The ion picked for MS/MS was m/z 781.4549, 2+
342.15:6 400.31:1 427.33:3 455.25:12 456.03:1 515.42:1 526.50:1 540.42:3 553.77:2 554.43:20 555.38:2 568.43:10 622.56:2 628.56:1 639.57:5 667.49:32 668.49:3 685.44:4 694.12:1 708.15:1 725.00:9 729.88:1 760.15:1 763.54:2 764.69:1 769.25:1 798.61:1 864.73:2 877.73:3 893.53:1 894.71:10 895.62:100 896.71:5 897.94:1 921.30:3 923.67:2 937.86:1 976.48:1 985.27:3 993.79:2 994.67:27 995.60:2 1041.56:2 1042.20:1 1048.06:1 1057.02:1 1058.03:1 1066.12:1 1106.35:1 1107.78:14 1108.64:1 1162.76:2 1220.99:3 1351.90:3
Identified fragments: 400.31: y3 +QSR[+10.0083]; 685.44: y6 +GLD; 895.62: y8 +PL; 994.67: y9 +V; 1107.78: y10 +L; 554.43: y10(2+); 1220.99: y11 +L; 1351.90: y12 +M; 725.00: y13(2+) +P; 342.15: b3 +IPM; 455.25: b4 +L; 568.43: b5 +L; 667.49: b6 +V; 877.73: b8 +PL; 1162.76: b11 +GLD; 427.33: a4; 540.42: a5; 639.57: a6; 896.71: y8 M+1; 995.60: y9 M+1; 1108.64: y10 M+1
Interpretation: IPMLLVPLGLDQSR[+10.0083] (0.99)
Modifications: a heavy SILAC label on R14 | Formula: C64[13C]6H122N14[15N]4O19S | Monoisotopic mass: 1560.8937 Da | Error: +1.0 ppm | Bonds covered: 8 of 13 | Measured neutral mass: 1560.895 Da | Order taken from the database: P7-L8, G9-D11, Q12-R14

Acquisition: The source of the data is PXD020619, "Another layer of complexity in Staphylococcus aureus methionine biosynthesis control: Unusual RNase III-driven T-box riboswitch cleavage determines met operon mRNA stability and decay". The specimen is from Staphylococcus aureus subsp. aureus str. Newman. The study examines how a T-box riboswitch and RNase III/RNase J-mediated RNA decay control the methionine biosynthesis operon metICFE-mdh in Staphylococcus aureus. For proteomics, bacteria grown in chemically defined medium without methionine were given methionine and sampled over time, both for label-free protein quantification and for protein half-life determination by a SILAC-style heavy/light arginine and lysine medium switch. Proteins were subjected to digestion with trypsin. Precursors were fragmented using CID. Fragment masses are of low resolution, good to about 0.5 m/z.